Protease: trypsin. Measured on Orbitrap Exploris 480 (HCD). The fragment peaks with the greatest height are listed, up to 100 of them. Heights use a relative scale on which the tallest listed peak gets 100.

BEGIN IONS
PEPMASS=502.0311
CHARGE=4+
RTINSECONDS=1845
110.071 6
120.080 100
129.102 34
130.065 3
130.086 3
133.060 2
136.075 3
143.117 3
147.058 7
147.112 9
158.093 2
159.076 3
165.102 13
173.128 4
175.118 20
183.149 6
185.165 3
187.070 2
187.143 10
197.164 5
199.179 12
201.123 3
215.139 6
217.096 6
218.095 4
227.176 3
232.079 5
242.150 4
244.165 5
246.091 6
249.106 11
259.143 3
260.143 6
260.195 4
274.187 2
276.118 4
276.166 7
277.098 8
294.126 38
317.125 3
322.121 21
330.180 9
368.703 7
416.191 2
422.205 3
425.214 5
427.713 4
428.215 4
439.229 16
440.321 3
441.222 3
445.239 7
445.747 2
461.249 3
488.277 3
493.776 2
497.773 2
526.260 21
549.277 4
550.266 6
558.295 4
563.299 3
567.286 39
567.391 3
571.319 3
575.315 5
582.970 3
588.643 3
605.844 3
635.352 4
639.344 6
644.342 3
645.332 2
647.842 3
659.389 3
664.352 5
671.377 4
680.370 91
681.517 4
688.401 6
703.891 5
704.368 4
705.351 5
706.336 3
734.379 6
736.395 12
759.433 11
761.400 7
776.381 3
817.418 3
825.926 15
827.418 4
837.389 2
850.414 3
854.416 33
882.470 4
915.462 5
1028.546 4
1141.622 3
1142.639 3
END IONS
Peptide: KLIEDLTRDGKPITSYR 0.99
Formula: C88H149N25O28
Calculated mass: 2004.1004 Da
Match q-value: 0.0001
Neutral mass: 2004.095 Da
Stretches of unproven order: K1-L2, L6-G10, S15-Y16
Assignments: {"Imm-Y": 136.075, "y1-NH3": 158.093, "y1": 175.118, "y6(2+)": 368.703, "y3": 425.214, "prec-NH3(4+)": 497.773, "y4": 526.260, "b10(2+)": 571.319, "y15(3+)": 588.643, "b11(2+)": 635.352, "y5": 639.344, "y12(2+)": 703.891, "y6": 736.395, "y13(2+)": 761.400, "y14-NH3(2+)": 817.418, "y14(2+)": 825.926, "y15(2+)": 882.470, "b10": 1141.622}